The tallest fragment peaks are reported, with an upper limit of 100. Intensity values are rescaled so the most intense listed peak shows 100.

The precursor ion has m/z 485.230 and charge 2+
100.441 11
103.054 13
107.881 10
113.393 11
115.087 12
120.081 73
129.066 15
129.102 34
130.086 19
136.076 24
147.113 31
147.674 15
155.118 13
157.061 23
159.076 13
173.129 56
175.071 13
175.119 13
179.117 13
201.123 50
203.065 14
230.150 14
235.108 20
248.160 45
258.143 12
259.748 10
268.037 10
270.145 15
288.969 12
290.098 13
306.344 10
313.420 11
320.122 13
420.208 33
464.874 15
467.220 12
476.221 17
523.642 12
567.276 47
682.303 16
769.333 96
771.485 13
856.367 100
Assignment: LSSDFGDTK
Confidence: confident
Calculated mass: 968.4451 Da; Explained intensity: 70%; Bonds covered: 7 of 8; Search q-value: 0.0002
Fragment annotation: 120.08 is Imm-F | 129.10 is y1-18 | 130.09 is y1-17 | 147.11 is y1 | 157.06 is int(SS-18) | 173.13 is a2 | 175.07 is int(SS) | 201.12 is b2 | 203.07 is int(SD) | 230.15 is y2-18 | 248.16 is y2 | 270.15 is b3-18 | 290.10 is int(SSD) | 320.12 is int(DFG) | 420.21 is y4 | 476.22 is prec-18^2 | 567.28 is y5 | 682.30 is y6 | 769.33 is y7 | 856.37 is y8

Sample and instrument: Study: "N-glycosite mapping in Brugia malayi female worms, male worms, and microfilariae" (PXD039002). Species of origin: Brugia malayi. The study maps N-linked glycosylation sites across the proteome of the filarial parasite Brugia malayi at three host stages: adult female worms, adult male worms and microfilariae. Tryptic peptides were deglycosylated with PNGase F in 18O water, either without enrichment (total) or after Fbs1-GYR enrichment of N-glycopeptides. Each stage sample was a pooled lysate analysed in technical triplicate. Conditions of this sample: material: whole worms; time: adult male; treatment: PNGase F deglycosylation in 18O water; extract: total tryptic peptides (no enrichment). Digestion was done with trypsin. Mass spectrometer: Q Exactive.